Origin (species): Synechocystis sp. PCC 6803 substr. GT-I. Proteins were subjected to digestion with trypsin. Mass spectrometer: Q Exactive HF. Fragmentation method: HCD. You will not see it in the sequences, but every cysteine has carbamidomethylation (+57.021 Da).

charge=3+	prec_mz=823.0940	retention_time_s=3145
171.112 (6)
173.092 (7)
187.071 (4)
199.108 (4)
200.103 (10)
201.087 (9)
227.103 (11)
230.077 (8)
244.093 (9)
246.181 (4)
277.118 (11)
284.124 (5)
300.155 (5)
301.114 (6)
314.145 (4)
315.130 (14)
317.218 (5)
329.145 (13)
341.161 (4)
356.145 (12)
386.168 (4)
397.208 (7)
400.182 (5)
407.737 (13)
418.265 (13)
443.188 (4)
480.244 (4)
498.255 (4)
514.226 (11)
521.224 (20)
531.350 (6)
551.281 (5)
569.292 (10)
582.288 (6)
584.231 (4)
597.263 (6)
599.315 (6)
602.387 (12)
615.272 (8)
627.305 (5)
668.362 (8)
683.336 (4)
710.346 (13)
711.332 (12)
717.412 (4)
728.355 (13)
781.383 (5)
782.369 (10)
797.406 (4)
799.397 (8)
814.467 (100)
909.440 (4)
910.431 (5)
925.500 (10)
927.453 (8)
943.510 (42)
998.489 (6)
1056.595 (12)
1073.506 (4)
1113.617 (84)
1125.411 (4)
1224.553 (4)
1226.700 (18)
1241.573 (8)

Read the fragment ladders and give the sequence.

Precursor (3+) at m/z 823.0940: neutral mass 2466.260 Da.

y series (read from the C-terminus; start 19.018, water plus a proton):
y2 246.181: +227.163 = tentatively K + V, order unknown
y3 317.218: +71.037 = A
y4 418.265: +101.047 = T
y5 531.350: +113.085 = L/I
y6 602.387: +71.037 = A
y7 717.412: +115.025 = D
y8 814.467: +97.055 = P
y9 943.510: +129.043 = E
y10 1056.595: +113.085 = L/I
y11 1113.617: +57.022 = G
y12 1226.700: +113.083 = L/I
What is left from the last y ion to MH+: 1240.57 = an unresolved gap

With a proton (1.007) as the starting point, the b ladder from the N-terminus reads:
b2 201.087: +200.080 = tentatively A + E, order unknown
b3 329.145: +128.058 = Q
b4 400.182: +71.037 = A
b5 514.226: +114.044 = N
b6 615.272: +101.046 = T
b7 728.355: +113.083 = L/I
b8 799.397: +71.042 = A
b9 927.453: +128.056 = Q
b10 998.489: +71.036 = A
b12 1241.573: +243.084 = tentatively D + Q, or E + N, or G + W, order unknown

Putting the steps together: [gap 200.080]QANTLAQA[gap 243.084]LGLEPDALTA[gap 227.163]. This is not a full sequence. I and L are not distinguished.

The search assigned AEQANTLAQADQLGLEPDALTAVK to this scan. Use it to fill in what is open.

Gap 200.080 -> AE (200.080)
Gap 243.084 -> DQ (243.086)
Gap 227.163 -> VK (227.163)
Calculated mass 2466.260 Da; observed 2466.260 Da.

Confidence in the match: 99%
Fragment annotation: int LG 171.112 | a2 173.092 | int AD 187.071 | int EP-CO 199.108 | int QA 200.103 | b2 201.087 | int EP 227.103 | int DQ 244.093 | y2 246.181 | int PDA 284.124 | int GLE 300.155 | int QAN 314.145 | int QAD 315.130 | y3 317.218 | b3 329.145 | int AQAD 386.168 | int GLEP 397.208 | b4 400.182 | y8²⁺ 407.737 | y4 418.265 | int EQAN 443.188 | int PDALT 498.255 | b5 514.226 | y5 531.350 | int PDALTA 569.292 | b6-H2O 597.263 | y6 602.387 | b6 615.272 | b7-H2O 710.346 | b7-NH3 711.332 | y7 717.412 | b7 728.355 | b8-H2O 781.383 | b8-NH3 782.369 | b8 799.397 | y8 814.467 | b9-H2O 909.440 | b9-NH3 910.431 | y9-H2O 925.500 | b9 927.453 | y9 943.510 | b10 998.489 | y10 1056.595 | y11 1113.617 | b12-NH3 1224.553 | y12 1226.700 | b12 1241.573